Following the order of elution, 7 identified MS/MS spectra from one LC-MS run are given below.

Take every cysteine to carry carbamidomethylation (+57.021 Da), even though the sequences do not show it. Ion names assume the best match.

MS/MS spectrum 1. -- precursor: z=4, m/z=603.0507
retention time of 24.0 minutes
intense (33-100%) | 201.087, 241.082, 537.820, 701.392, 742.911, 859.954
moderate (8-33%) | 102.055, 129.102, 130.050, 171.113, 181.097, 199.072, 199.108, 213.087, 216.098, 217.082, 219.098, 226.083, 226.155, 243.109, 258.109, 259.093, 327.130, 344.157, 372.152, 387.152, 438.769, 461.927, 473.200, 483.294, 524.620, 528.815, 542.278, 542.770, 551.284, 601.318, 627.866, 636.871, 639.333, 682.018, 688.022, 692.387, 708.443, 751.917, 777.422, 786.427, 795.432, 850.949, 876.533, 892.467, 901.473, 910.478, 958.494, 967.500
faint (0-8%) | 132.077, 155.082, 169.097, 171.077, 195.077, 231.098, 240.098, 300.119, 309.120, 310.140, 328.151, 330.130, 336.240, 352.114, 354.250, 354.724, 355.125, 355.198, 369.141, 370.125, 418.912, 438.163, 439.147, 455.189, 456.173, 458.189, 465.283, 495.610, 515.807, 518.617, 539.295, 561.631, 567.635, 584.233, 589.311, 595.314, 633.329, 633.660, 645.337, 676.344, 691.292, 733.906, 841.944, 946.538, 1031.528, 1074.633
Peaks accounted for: 219.098 y2, 691.292 y6, 226.155 b2, 354.250 b3, 483.294 b4, 708.443 b6, 354.724 b6^2, 876.533 b8, 438.769 b8^2, 1074.633 b10, 537.820 b10^2, 636.871 b12^2, 701.392 b13^2, 751.917 b14^2, 795.432 b15^2, 859.954 b16^2, 910.478 b17^2, 967.500 b18^2, 645.337 b18^3, 1031.528 b19^2, 688.022 b19^3, 201.087 y2-H2O, 330.130 y3-H2O, 458.189 y4-H2O, 336.240 b3-H2O, 465.283 b4-H2O, 528.815 b10-H2O^2, 627.866 b12-H2O^2, 692.387 b13-H2O^2, 742.911 b14-H2O^2, 786.427 b15-H2O^2, 850.949 b16-H2O^2, 901.473 b17-H2O^2, 958.494 b18-H2O^2, 169.097 int PA, 171.113 int PT-CO, 181.097 int PT-H2O, 199.072 int SE-H2O, 199.108 int PT, 213.087 int TE-H2O, 216.098 int TN, 217.082 int SE, 231.098 int TE, 240.098 int QE-H2O, 241.082 int EE-H2O, 243.109 int NQ, 258.109 int QE, 259.093 int EE, 310.140 int PTE-H2O, 328.151 int PTE, 344.157 int TNQ, 355.198 int PKE, 369.141 int QEE-H2O, 372.152 int NQE, 387.152 int QEE, 473.200 int ETNQ, 102.055 imm E
Matches:
#1 KPKEPKPAPTPTETSETNQEEA (confidence 99%)
Theoretical neutral mass: 2408.1707 Da
Backbone bonds with an ion: 15 of 21
Precursor neutral mass: 2408.174 Da

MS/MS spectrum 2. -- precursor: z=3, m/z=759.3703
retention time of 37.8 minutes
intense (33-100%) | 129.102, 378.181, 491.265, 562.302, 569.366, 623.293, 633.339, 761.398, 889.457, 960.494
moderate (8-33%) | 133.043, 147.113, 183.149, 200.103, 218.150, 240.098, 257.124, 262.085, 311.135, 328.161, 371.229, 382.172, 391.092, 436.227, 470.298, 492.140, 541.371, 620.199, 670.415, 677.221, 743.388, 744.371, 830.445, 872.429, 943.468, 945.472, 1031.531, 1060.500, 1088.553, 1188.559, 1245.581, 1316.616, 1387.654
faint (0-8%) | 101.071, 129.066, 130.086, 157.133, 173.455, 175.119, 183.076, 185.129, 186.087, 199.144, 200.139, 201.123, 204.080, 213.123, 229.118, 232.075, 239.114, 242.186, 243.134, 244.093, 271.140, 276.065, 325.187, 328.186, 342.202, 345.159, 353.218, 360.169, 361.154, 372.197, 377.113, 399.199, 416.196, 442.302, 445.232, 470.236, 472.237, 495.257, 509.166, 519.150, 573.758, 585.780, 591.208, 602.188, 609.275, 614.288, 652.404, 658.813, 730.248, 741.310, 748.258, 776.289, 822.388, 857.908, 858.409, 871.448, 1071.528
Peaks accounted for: 147.113 y1, 218.150 y2, 378.181 y3, 491.265 y4, 562.302 y5, 633.339 y6, 761.398 y7, 889.457 y8, 445.232 y8^2, 960.494 y9, 1031.531 y10, 1088.553 y11, 242.186 b2, 371.229 b3, 470.298 b4, 569.366 b5, 670.415 b6, 830.445 b7, 945.472 b8, 1060.500 b9, 1188.559 b10, 1245.581 b11, 623.293 b11^2, 1316.616 b12, 658.813 b12^2, 1387.654 b13, 822.388 b15^2, 857.908 b16^2, 129.102 y1-H2O, 130.086 y1-NH3, 200.139 y2-H2O, 201.123 y2-NH3, 360.169 y3-H2O, 361.154 y3-NH3, 744.371 y7-NH3, 872.429 y8-NH3, 943.468 y9-NH3, 472.237 y9-NH3^2, 1071.528 y11-NH3, 353.218 b3-H2O, 652.404 b6-H2O, 585.780 b10-H2O^2, 614.288 b11-H2O^2, 442.302 a4, 541.371 a5, 129.066 int GA, 157.133 int AI-CO, 185.129 int AI, 186.087 int QG, 199.144 int VV, 200.103 int AQ, 204.080 int CA-CO, 229.118 int EV, 232.075 int CA, 243.134 int IE, 244.093 int DQ, 257.124 int QQ, 262.085 int TC, 271.140 int AAQ, 276.065 int CD, 328.161 int AQQ, 328.186 int EVV, 342.202 int IEV, 345.159 int AIC, 377.113 int TCD, 391.092 int CDD, 399.199 int AAQQ, 416.196 int AAIC, 492.140 int TCDD, 519.150 int CDDQ, 101.071 imm Q, 133.043 imm C(cam), 858.409 b16^2 13C
Matches:
#1 KIEVVTCDDQGAAQQAAICAK (confidence 99%)
Theoretical neutral mass: 2275.0937 Da
Backbone bonds with an ion: 19 of 20
Precursor neutral mass: 2275.089 Da

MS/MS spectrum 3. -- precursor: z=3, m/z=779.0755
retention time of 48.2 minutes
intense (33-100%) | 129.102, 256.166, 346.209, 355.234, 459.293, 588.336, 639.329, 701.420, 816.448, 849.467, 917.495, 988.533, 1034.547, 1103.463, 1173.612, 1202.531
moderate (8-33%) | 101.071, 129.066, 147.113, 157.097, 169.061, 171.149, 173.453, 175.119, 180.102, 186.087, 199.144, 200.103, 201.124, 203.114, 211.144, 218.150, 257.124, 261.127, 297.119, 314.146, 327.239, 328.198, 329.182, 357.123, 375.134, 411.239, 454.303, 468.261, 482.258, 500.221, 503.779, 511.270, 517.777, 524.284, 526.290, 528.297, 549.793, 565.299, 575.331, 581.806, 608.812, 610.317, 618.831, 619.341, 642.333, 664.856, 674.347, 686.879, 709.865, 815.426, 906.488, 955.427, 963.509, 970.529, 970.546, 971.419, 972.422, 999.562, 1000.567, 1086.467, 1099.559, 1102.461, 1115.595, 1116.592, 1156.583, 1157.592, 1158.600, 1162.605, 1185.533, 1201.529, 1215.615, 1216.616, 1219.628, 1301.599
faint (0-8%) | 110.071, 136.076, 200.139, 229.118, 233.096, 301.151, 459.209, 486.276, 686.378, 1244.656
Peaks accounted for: 147.113 y1, 218.150 y2, 346.209 y3, 459.293 y4, 588.336 y5, 701.420 y6, 816.448 y7, 917.495 y8, 988.533 y9, 1116.592 y10, 1173.612 y11, 261.127 b2, 511.270 b4, 639.329 b5, 849.467 b7, 906.488 b8, 963.509 b9, 482.258 b9^2, 1034.547 b10, 517.777 b10^2, 1162.605 b11, 581.806 b11^2, 1219.628 b12, 610.317 b12^2, 674.347 b13^2, 709.865 b14^2, 129.102 y1-H2O, 200.139 y2-H2O, 201.124 y2-NH3, 328.198 y3-H2O, 329.182 y3-NH3, 970.529 y9-H2O, 1099.559 y10-NH3, 549.793 y10-H2O^2, 1156.583 y11-NH3, 642.333 y12-H2O^2, 575.331 b5-CH4SO, 970.546 b10-CH4SO, 129.066 int GA, 186.087 int QG, 200.103 int AQ, 211.144 int PL, 229.118 int DI, 257.124 int GAQ, 301.151 int QAT, 314.146 int QGQ, 459.209 int TDIE, 524.284 int PLGGAQ, 101.071 imm Q, 110.071 imm H, 1157.592 y11-NH3 13C, 1158.600 y11-NH3 13C2
Matches:
#1 IM(+15.99)IHQPLGGAQGQATDIEIQAK (confidence 99%)
Theoretical neutral mass: 2334.2002 Da
Backbone bonds with an ion: 18 of 21
Precursor neutral mass: 2334.205 Da

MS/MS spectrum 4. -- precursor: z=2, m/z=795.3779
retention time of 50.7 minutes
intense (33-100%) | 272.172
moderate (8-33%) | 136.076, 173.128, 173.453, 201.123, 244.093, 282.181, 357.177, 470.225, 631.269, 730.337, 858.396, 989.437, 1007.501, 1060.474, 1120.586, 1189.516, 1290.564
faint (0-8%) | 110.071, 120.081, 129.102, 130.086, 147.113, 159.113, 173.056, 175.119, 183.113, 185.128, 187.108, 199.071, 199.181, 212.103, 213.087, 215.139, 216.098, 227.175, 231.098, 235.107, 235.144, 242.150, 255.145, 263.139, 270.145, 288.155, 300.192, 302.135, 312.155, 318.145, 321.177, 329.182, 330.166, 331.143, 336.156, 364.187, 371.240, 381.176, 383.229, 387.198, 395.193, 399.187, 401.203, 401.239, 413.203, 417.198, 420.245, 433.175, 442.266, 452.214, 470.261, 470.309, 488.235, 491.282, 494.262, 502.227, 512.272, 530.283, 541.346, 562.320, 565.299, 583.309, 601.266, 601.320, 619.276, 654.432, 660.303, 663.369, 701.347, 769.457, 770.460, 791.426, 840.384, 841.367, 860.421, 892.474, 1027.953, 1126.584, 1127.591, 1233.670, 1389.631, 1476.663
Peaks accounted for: 175.119 y1, 272.172 y2, 387.198 y3, 502.227 y4, 631.269 y5, 730.337 y6, 858.396 y7, 989.437 y8, 1060.474 y9, 1189.516 y10, 1290.564 y11, 1389.631 y12, 1476.663 y13, 201.123 b2, 300.192 b3, 401.239 b4, 530.283 b5, 601.320 b6, 860.421 b8, 255.145 y2-NH3, 840.384 y7-H2O, 841.367 y7-NH3, 183.113 b2-H2O, 282.181 b3-H2O, 383.229 b4-H2O, 512.272 b5-H2O, 583.309 b6-H2O, 173.128 a2, 159.113 int SV-CO, 187.108 int SV, 213.087 int DP, 231.098 int TE, 270.145 int SVT-H2O, 288.155 int SVT, 302.135 int TEA, 312.155 int VTE-H2O, 330.166 int VTE, 331.143 int AMQ, 357.177 int QVE, 401.203 int VTEA, 417.198 int SVTE, 433.175 int TEAM
Matches:
#1 ISVTEAMQVEDDPR (confidence 99%)
Theoretical neutral mass: 1588.7403 Da
Backbone bonds with an ion: 13 of 13
Precursor neutral mass: 1588.741 Da

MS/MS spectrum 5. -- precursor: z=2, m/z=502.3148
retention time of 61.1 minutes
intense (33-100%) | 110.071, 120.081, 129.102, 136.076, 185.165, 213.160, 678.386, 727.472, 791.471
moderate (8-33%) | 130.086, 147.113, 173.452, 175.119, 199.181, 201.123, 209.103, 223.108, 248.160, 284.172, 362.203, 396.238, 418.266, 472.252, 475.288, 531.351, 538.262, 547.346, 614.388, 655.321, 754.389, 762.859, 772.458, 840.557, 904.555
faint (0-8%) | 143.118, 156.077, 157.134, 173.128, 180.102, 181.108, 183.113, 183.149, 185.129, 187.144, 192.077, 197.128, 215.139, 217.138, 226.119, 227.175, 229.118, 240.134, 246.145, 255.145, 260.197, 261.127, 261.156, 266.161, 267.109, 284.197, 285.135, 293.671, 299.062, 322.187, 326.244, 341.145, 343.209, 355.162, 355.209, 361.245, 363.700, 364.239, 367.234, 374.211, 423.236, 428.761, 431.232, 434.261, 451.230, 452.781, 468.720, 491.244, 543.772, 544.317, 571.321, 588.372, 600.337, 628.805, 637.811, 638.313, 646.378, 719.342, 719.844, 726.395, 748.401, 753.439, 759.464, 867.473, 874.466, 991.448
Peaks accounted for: 147.113 y1, 248.160 y2, 361.245 y3, 418.266 y4, 531.351 y5, 678.386 y6, 791.471 y7, 396.238 y7^2, 904.555 y8, 452.781 y8^2, 213.160 b2, 326.244 b3, 129.102 y1-H2O, 130.086 y1-NH3, 201.123 y4-NH3^2, 614.388 y6-CH4SO, 727.472 y7-CH4SO, 364.239 y7-CH4SO^2, 840.557 y8-CH4SO, 185.165 a2, 284.197 int LGL, 374.211 int LLM(+15.99), 431.232 int LM(+15.99)LG
Matches:
#1 VLLM(+15.99)LGLTK (confidence 99%)
Theoretical neutral mass: 1002.6147 Da
Backbone bonds with an ion: 8 of 8
Precursor neutral mass: 1002.615 Da

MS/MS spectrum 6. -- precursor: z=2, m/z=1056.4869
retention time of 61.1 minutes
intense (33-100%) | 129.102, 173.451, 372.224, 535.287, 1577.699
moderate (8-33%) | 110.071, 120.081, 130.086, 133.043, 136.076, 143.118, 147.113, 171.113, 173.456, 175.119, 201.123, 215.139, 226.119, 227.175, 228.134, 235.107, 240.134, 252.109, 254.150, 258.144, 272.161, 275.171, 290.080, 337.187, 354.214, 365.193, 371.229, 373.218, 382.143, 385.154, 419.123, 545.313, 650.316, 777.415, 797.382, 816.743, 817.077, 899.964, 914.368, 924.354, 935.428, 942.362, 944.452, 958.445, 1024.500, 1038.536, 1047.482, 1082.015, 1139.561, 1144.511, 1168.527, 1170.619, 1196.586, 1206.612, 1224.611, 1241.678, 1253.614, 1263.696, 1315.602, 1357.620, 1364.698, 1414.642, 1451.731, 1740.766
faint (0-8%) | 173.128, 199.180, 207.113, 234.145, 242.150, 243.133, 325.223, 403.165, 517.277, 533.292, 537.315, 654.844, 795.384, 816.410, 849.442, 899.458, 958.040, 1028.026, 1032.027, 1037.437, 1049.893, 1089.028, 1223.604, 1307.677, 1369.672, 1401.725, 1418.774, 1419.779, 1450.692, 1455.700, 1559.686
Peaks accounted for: 147.113 y1, 275.171 y2, 372.224 y3, 535.287 y4, 650.316 y5, 797.382 y6, 944.452 y7, 1170.619 y9, 1307.677 y10, 1364.698 y11, 1451.731 y12, 935.428 y15^2, 243.133 b2, 403.165 b3, 942.362 b8, 1168.527 b10, 1315.602 b11, 1577.699 b13, 1740.766 b14, 129.102 y1-H2O, 130.086 y1-NH3, 258.144 y2-NH3, 354.214 y3-H2O, 517.277 y4-H2O, 385.154 b3-H2O, 924.354 b8-H2O, 1037.437 b9-H2O, 1559.686 b13-H2O, 215.139 a2, 914.368 a8, 1047.482 precursor-H2O^2, 199.180 int IL-CO, 226.119 int PQ, 227.175 int IL, 290.080 int CE, 419.123 int CEE, 110.071 imm H, 120.081 imm F, 133.043 imm C(cam), 136.076 imm Y
Matches:
#1 EICEESGHILFFDYPQK (confidence 99%)
Theoretical neutral mass: 2110.9670 Da
Backbone bonds with an ion: 13 of 16
Precursor neutral mass: 2110.959 Da

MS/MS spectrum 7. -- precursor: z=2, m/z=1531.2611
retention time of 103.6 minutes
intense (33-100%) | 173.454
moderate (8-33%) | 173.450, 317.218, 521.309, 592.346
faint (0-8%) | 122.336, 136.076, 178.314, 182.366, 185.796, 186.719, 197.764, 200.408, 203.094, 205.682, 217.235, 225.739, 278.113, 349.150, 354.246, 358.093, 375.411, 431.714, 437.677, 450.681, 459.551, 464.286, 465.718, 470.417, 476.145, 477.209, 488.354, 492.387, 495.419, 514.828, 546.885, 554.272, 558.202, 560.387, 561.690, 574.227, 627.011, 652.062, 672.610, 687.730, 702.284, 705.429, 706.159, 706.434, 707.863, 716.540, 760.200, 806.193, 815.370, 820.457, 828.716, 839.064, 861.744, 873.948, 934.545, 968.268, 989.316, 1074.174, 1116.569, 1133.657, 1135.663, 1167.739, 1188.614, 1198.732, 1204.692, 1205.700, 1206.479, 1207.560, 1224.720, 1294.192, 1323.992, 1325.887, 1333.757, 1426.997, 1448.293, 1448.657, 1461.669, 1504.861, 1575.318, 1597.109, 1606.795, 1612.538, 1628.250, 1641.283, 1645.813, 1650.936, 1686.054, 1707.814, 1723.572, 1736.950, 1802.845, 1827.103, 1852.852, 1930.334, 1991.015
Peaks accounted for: 317.218 y3, 464.286 y4, 521.309 y5, 592.346 y6, 705.429 y7, 820.457 y8, 1133.657 y11, 1204.692 y12, 278.113 b2, 349.150 b3, 477.209 b5, 574.227 b6-NH3, 702.284 b8-NH3, 815.370 b9-NH3, 136.076 imm Y, 1205.700 y12 13C
Matches:
#1 YNAAGNAGIGYDGGMFGLQASLIDLAGFGLK (confidence 90%)
Theoretical neutral mass: 3060.5015 Da
Backbone bonds with an ion: 11 of 30
Precursor neutral mass: 3060.508 Da

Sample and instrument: Species in the dataset: Sulfurospirillum multivorans and Sulfurospirillum cavolei NBRC 109482. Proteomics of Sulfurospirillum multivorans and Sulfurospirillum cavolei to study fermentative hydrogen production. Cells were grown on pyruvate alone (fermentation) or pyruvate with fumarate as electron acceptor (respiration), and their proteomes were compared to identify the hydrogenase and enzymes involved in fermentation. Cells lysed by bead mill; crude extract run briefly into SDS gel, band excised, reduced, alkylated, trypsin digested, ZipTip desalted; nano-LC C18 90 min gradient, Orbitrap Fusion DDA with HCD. Conditions of this sample: material: cells; extract: crude extract, short SDS gel cleanup. Proteins were digested with trypsin. Acquisition details: instrument Orbitrap Fusion, fragmentation HCD.